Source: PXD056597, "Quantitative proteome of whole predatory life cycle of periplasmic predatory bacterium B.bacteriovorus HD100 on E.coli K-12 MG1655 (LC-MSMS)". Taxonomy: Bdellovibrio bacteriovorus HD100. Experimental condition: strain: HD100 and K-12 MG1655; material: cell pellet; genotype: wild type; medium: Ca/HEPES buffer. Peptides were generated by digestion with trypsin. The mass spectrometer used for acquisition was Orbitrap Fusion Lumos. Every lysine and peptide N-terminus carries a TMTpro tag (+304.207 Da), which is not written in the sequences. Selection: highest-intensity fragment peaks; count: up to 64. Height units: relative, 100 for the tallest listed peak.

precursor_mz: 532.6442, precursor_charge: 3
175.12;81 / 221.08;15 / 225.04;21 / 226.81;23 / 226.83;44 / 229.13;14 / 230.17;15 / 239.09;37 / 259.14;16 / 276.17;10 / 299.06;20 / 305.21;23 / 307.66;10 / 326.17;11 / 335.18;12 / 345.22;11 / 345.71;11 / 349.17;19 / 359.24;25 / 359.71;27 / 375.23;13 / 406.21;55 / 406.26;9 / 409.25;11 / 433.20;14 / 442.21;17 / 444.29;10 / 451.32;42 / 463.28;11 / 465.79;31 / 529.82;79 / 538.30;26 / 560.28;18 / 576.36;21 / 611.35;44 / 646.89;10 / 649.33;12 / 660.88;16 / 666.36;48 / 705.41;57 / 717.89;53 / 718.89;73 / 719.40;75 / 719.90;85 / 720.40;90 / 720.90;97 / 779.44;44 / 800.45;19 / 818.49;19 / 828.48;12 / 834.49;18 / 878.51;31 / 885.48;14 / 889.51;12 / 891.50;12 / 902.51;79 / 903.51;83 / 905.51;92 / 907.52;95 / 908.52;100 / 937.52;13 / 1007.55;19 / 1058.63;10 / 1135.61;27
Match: RQEVIQYVTR
Probability correct: 99%
Elemental formula: C64[13C]7H119N19[15N]2O20
Calculated monoisotopic mass: 1594.9116 Da
Precursor mass error: -0.5 ppm
Intensity explained: 27%
Bonds covered: 9 of 9
Protein match: DNA polymerase III subunit alpha (dnaE, Q6MLD4)
Residues the ladder does not order: none
Assigned peaks:
* 175.12 = y1
* 259.14 = y2-17
* 276.17 = y2
* 305.21 = tag ion
* 359.71 = b3^2+
* 375.23 = y3
* 409.25 = b4^2+
* 465.79 = b5^2+
* 529.82 = b6^2+
* 538.30 = y4
* 611.35 = b7^2+
* 649.33 = y5-17
* 660.88 = b8^2+
* 666.36 = y5
* 779.44 = y6
* 800.45 = b4-17
* 878.51 = y7
* 1007.55 = y8
* 1058.63 = b6
* 1135.61 = y9